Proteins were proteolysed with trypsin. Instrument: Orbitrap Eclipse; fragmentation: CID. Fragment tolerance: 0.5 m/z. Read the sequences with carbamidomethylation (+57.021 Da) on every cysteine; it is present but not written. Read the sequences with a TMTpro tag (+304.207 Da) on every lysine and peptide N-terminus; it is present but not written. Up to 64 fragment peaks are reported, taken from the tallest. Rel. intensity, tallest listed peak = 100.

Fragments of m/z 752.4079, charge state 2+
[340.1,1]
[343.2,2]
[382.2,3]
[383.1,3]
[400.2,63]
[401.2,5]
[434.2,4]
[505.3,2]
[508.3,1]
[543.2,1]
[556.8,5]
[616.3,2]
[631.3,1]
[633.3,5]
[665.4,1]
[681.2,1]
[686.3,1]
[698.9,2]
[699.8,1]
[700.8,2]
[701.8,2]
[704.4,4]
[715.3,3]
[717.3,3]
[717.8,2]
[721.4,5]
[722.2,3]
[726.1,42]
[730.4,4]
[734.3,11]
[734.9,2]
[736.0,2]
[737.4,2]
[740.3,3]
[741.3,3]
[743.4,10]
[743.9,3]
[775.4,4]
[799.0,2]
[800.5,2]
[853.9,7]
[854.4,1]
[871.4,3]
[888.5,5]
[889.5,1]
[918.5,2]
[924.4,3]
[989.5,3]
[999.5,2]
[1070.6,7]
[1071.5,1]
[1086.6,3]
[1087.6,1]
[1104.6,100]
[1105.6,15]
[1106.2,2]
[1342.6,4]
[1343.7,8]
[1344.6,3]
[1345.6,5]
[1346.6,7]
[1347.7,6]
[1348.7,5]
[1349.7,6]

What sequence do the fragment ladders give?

Neutral precursor mass: 1502.801 Da, from m/z 752.4079 at charge 2+.

Here is the y series, read from the C-terminus and starting from water plus a proton (19.018):
y(n) 400.2: +381.2 = an unread stretch
y(n) 999.5: +599.3 = an unread stretch
y(n) 1070.6: +71.1 = A
Remaining mass between the last y ion and MH+: 433.2 = E with the terminal +304.21

b ions in order from the N-terminus, measured from a proton (1.007):
b1 434.2: +433.2 = E with the terminal +304.21
b2 505.3: +71.1 = A
b3 633.3: +128.0 = Q
b4 704.4: +71.1 = A
b5 775.4: +71.0 = A
b6 888.5: +113.1 = L/I
b7 989.5: +101.0 = T
b8 1104.6: +115.1 = D
Last b ion to whole peptide (MH+, less water): 381.2 = an unread stretch

Sequence with mass gaps: EAQAALTD(381.2 Da). Read L as L or I.

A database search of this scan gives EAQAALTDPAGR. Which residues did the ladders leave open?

PAGR accounts for the 381.2 gap (calc. 381.212).
Peptide mass: 1502.801 Da (calculated).

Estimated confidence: 99%
Fragment annotation: 1104.6 -> b8; 400.2 -> y4; 1105.6 -> b8 13C; 743.4 -> prec-H2O++; 1070.6 -> y11; 401.2 -> y4 13C; 888.5 -> b6; 633.3 -> b3; 434.2 -> b1; 775.4 -> b5; 704.4 -> b4; 382.2 -> y4-H2O; 1086.6 -> b8-H2O; 989.5 -> b7; 999.5 -> y10; 505.3 -> b2; 1071.5 -> y11 13C; 889.5 -> b6 13C